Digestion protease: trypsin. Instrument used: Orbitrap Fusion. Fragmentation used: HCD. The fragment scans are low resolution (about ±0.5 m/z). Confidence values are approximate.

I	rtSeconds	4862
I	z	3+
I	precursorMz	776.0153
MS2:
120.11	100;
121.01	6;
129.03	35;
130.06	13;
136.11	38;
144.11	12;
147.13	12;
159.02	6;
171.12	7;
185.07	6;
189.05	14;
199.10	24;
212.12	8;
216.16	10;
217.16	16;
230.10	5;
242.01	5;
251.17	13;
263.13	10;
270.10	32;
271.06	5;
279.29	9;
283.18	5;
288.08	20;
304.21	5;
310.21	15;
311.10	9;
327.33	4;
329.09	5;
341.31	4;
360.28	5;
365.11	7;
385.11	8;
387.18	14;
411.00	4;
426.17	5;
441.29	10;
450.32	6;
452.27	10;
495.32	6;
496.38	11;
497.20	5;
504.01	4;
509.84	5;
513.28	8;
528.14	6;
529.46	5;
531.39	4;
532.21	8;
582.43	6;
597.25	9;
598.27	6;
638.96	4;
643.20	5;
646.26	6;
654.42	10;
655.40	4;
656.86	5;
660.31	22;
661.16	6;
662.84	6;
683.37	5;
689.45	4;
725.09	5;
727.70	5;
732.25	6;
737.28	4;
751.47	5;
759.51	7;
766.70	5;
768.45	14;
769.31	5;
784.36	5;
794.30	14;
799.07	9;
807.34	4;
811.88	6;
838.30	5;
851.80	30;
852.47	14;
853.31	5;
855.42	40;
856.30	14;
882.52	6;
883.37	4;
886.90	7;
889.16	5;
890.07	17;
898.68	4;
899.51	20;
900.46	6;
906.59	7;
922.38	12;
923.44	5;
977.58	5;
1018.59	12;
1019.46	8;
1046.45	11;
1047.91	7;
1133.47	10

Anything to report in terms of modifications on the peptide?
Negative.

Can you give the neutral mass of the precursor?
That works out to 2325.024 Da: (m/z − 1.00728) × 3.

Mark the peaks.
147.13 [y1], 310.21 [y2], 496.38 [y3], 654.42 [y5], 768.45 [y6], 855.42 [y7], 1018.59 [y8], 1133.47 [y9], 906.59 [y15^2+], 217.16 [b2], 288.08 [b3], 387.18 [b4], 784.36 [b8], 899.51 [b9], 1046.45 [b10], 129.03 [y1-18], 199.10 [b2-18], 270.10 [b3-18], 189.05 [a2], 597.25 [y4 or b11^2+], 120.11 [imm F], 136.11 [imm Y], 655.40 [y5 isotope], 769.31 [y6 isotope], 856.30 [y7 isotope], 900.46 [b9 isotope], 1019.46 [y8 isotope]

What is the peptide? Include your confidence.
{"DTAVKPGDDFFDYSNGTWYK": "high, 99%"}

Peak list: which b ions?
b2, b3, b4, b8, b9 and b10.

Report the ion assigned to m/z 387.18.
mz=387.18; ion=b4; description=the first 4 residues (DTAV), charge 1+